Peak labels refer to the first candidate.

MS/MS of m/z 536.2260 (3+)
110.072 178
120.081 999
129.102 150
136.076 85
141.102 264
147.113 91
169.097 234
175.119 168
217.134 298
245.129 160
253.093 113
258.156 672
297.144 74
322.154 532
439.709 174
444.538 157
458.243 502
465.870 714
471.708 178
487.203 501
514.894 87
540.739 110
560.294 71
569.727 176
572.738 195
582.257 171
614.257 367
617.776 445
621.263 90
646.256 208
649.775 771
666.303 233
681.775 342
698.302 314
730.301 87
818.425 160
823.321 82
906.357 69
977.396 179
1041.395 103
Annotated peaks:
175.119 → y1 +R
322.154 → y2 +M[Oxidation]
297.144 → y4²⁺ +RD
471.708 → y7²⁺ +AYD
572.738 → y9²⁺ +SD
646.256 → y10²⁺ +M[Oxidation]
681.775 → y11²⁺ +A
730.301 → y12²⁺ +P
487.203 → y12³⁺
245.129 → b2 +FP
258.156 → y2-CH4SO
439.709 → y7-CH4SO²⁺
540.739 → y9-CH4SO²⁺
614.257 → y10-CH4SO²⁺
649.775 → y11-CH4SO²⁺
698.302 → y12-CH4SO²⁺
217.134 → a2
514.894 → parent-CH4SO³⁺
120.081 → Imm-F
136.076 → Imm-Y
Leading candidate: FPAM[Oxidation]SDAYDRDM[Oxidation]R (confident)
PTMs: oxidation on M4 and oxidation on M12
Precursor mass error: +0.6 ppm
Intensity explained: 60%
Cleavages seen: 8 of 12
Precursor neutral mass: 1605.656 Da
Stretches of unproven order: S5-D6, A7-D9, R10-D11

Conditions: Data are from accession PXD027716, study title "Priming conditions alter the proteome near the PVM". The sample analysed here came from Mus musculus. Sample conditions: strain: T. gondii ME49 expressing GFP and luciferase; material: bone marrow-derived dendritic cells; treatment: Toxoplasma gondii infection; time: 2 h post-infection. Proteolysis: trypsin. Instrument: Q Exactive HF; fragmentation: HCD.